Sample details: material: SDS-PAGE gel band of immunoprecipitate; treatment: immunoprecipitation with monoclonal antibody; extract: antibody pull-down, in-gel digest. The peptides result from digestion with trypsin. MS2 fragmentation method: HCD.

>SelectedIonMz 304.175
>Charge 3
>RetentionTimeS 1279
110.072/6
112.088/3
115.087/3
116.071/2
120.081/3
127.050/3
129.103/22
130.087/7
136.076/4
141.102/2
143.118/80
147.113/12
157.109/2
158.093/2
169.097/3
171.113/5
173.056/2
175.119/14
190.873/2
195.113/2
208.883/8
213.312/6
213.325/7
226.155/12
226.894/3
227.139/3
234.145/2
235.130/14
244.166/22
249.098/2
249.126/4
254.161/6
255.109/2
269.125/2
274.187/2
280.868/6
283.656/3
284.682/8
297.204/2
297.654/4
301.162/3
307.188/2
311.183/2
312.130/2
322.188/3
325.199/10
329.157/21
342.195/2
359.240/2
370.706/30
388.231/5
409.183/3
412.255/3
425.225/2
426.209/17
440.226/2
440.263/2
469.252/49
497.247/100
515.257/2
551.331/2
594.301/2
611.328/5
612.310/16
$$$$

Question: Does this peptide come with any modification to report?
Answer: The answer is no.

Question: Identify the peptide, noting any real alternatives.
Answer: GLGDRPAPK
Conf.: near certain
Competing matches: -

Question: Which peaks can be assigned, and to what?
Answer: 143.12 (a2); 370.71 (y7^2); 244.17 (y2); 129.10 (y1-H2O); 329.16 (internal-GDR); 426.21 (internal-GDRP); 226.16 (y2-H2O); 147.11 (y1); 325.20 (internal-RPA); 284.68 (y5^2); 130.09 (y1-NH3); 171.11 (b2); 112.09 (imm R-NH3); 227.14 (y2-NH3); 412.26 (y4); 440.23 (internal-DRPA); 342.20 (y6^2); 551.33 (y5-NH3)

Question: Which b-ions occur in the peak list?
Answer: b2.

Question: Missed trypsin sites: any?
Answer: No missed cleavages.

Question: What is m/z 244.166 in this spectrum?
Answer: The identity of the m/z 244.166 peak is y2: the last 2 residues (PK), charge 1+.

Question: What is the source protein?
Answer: ATPase family AAA domain-containing protein 3A (ATAD3A, Q9NVI7, Homo sapiens), residues 36 to 44; the same sequence is also encoded elsewhere (other genes: 1).